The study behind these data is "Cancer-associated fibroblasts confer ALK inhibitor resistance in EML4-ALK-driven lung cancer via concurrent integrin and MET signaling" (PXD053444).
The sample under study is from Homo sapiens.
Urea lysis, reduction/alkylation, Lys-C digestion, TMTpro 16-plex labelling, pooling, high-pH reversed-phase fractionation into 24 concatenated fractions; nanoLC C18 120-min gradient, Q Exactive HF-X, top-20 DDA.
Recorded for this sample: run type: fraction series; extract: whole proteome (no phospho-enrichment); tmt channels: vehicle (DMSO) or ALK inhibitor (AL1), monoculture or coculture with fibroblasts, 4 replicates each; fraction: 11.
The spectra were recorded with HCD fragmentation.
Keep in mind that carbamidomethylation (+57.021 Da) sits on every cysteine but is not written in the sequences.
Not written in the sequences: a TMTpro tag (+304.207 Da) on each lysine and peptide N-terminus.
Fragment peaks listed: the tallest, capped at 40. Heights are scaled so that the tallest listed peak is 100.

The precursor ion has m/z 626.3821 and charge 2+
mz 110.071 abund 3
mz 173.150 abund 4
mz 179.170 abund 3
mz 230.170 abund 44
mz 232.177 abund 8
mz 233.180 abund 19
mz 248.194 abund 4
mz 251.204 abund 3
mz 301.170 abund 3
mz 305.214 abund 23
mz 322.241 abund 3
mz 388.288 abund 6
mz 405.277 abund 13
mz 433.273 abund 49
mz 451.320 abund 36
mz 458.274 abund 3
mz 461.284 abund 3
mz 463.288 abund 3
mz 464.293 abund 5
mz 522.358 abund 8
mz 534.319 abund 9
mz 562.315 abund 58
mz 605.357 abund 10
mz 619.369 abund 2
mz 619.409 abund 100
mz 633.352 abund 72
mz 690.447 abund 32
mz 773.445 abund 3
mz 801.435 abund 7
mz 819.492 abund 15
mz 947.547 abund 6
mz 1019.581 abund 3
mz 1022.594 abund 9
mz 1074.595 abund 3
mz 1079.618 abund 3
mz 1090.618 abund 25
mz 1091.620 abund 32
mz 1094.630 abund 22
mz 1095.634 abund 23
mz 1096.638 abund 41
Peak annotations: y(1) (451.32); y(2) (522.36); y(3) (619.41); y(4) (690.45); y(5) (819.49); b(2) (433.27); b(3) (562.32); b(4) (633.35); b(6) (801.44); a(2) (405.28); a(3) (534.32); a(4) (605.36); a(6) (773.45); intact tag (305.21)
What it could be:
1. GAEAPAK	0.65
2. GAEPAAK	0.10
The peaks leave doubt about the order of one residue pair.
Precursor neutral mass: 1250.750 Da